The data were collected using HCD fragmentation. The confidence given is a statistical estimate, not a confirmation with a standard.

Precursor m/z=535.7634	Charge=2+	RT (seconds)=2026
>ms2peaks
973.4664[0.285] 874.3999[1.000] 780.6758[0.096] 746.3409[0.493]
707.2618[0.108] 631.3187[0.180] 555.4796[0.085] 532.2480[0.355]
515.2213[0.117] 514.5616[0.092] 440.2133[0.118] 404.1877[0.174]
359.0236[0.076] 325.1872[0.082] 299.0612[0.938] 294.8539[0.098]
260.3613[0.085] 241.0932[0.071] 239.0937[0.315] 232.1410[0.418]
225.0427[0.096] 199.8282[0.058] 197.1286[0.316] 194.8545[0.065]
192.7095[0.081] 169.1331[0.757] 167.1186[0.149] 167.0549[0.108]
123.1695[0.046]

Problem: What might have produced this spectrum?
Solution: PVQDVQGDGR [high]

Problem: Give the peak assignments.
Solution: 169.1331: a2, 197.1286: b2, 232.1410: y2, 325.1872: b3, 404.1877: y4, 440.2133: b4, 515.2213: y5-NH3, 532.2480: y5, 631.3187: y6, 746.3409: y7, 874.3999: y8, 973.4664: y9

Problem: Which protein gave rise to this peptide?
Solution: Platelet-activating factor acetylhydrolase IB subunit alpha1 (PAFAH1B3, Q15102), residues 13 to 22.